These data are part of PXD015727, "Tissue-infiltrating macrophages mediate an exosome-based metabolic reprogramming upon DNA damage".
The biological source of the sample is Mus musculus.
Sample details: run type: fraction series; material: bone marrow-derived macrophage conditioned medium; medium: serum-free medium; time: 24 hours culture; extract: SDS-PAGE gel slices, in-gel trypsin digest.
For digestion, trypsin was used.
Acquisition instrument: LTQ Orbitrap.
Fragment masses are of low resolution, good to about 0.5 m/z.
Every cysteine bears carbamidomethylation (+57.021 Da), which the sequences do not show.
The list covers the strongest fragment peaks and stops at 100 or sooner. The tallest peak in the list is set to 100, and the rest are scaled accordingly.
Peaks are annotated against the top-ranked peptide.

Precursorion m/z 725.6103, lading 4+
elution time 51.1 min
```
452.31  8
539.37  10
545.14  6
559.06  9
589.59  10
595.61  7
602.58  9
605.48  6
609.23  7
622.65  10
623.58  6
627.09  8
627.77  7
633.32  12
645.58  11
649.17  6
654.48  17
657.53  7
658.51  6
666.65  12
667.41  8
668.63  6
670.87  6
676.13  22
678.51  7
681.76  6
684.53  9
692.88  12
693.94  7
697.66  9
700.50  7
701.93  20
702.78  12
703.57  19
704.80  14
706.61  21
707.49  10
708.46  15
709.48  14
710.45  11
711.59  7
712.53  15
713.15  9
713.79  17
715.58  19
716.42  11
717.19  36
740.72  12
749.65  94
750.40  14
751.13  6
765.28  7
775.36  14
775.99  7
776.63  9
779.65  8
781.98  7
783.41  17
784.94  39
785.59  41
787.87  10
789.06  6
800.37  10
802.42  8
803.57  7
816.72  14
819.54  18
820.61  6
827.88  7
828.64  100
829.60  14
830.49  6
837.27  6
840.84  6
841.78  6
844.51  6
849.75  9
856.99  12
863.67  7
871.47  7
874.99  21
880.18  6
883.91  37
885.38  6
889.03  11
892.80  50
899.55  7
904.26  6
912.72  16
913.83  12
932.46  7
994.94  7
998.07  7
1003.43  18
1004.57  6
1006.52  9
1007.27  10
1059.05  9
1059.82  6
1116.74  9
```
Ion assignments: 452.31 [y3], 539.37 [y4], 654.48 [y5], 783.41 [y6], 784.94 [y12^2], 828.64 [y13^2], 892.80 [y14^2], 1006.52 [y16^2], 1116.74 [b10], 559.06 [b10^2], 666.65 [b12^2], 701.93 [b13^2], 749.65 [b19^3 or y11^2]
Putative peptide: VKALYEALDLQSAFFKYEEDSYNR (confidence 0.99)
Modified residues: none
Monoisotopic mass: 2898.4076 Da
Intensity explained: 30%
Bonds covered: 9 of 23
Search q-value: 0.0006
From protein: Farnesyl pyrophosphate synthase (Fdps, Q920E5)
Species: Mus musculus
Residues whose order the peaks leave open: V1-L8, D9-L10, F14-E18, Y22-R24